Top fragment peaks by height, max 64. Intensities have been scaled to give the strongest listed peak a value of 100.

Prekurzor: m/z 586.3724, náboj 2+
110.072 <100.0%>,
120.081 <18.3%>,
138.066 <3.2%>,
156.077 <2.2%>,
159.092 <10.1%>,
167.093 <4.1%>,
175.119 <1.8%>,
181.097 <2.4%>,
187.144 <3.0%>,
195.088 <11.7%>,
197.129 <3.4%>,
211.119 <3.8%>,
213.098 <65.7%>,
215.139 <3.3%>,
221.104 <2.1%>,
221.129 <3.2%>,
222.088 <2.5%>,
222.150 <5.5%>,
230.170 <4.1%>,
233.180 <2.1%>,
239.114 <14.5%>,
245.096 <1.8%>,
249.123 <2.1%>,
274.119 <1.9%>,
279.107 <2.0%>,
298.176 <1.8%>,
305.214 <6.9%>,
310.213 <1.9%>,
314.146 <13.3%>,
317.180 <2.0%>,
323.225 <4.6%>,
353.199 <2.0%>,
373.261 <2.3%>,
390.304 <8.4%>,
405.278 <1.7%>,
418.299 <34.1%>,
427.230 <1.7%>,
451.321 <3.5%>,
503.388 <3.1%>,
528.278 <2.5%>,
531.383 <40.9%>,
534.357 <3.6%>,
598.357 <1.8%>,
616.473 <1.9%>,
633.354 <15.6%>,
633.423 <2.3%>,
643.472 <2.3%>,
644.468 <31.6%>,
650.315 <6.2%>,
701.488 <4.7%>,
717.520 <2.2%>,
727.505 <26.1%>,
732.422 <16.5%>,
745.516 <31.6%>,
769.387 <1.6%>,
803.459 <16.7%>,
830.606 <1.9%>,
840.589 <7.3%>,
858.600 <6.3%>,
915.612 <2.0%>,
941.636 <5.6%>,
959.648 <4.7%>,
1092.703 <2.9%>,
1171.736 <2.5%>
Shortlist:
1. [TMTpro]-LILTLTHG, 99%
Mods: a TMTpro tag on the N-terminus
Chemical formula: C48[13C]7H95N11[15N]2O14
Monoisotopic mass: 1170.7297 Da
Precursor error: +0.5 ppm
Explained intensity: 73%
Cleavages seen: 6 of 7
Protein: Fatty acid-binding protein, heart (FABP3, P05413)
Residues: 114-121
Protein's organism: Homo sapiens
Order taken from the database: H7-G8
Peak labels: imm(H) at 110.072; int(LT-CO) at 187.144; y2-H2O+ at 195.088; int(LT-H2O) at 197.129; int(TH-CO) at 211.119; y2+ at 213.098; int(LT) at 215.139; int(TH-H2O) at 221.104; int(TH) at 239.114; intact tag at 305.214; y3+ at 314.146; a1+ at 390.304; b1+ at 418.299; y4+ at 427.230; a2+ at 503.388; y5+ at 528.278; b2+ at 531.383; a3+ at 616.473; b3+ at 644.468; a4+ at 717.520; b4-H2O+ at 727.505; b4+ at 745.516; a5+ at 830.606; b5-H2O+ at 840.589; b5+ at 858.600; b6-H2O+ at 941.636; b6+ at 959.648; precursor+ at 1171.736

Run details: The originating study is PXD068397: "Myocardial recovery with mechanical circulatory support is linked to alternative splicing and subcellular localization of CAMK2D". The biological material was derived from Homo sapiens. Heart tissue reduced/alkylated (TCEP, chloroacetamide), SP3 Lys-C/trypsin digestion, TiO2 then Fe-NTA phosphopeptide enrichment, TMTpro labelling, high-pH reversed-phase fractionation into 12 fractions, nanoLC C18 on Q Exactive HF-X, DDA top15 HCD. The protease here was trypsin. For these measurements the instrument was Q Exactive HF-X. Multiply charged fragments may be listed at their singly charged m/z, since the data were charge-deconvoluted.